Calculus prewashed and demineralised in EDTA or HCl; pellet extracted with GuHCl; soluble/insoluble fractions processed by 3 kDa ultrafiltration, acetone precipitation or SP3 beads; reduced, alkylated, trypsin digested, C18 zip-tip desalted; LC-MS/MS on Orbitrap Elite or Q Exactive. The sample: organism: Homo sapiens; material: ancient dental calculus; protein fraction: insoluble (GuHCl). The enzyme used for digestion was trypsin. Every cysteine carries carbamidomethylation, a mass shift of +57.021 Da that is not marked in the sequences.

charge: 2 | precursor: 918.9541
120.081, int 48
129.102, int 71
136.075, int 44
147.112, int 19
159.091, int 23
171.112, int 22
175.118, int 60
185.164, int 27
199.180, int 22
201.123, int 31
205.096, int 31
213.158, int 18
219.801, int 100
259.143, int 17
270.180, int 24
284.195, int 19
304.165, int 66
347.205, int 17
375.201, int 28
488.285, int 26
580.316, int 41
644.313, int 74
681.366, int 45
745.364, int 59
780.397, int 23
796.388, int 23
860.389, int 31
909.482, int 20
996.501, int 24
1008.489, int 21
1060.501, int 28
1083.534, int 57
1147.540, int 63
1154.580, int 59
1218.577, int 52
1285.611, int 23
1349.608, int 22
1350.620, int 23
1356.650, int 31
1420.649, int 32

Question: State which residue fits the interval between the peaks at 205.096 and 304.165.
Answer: A gap of 99.069 fits valine (V), residue mass 99.068.

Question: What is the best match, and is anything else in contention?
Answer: FGVIAMASSLDTPGPM(ox)AR - 0.95

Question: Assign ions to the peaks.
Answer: 120.081 imm. F | 175.118 y1 | 185.164 int(VI-CO) | 201.123 int(SL) | 205.096 b2 | 213.158 int(VI) | 270.180 int(GVI) | 284.195 int(VIA) | 304.165 b3 | 488.285 b5 | 580.316 y6-CH4SO | 644.313 y6 | 681.366 y7-CH4SO | 745.364 y7 | 796.388 y8-CH4SO | 860.389 y8 | 996.501 y10-CH4SO | 1060.501 y10 | 1083.534 y11-CH4SO | 1147.540 y11 | 1154.580 y12-CH4SO | 1218.577 y12 | 1285.611 y13-CH4SO | 1349.608 y13 | 1350.620 y13 iso1 | 1356.650 y14-CH4SO | 1420.649 y14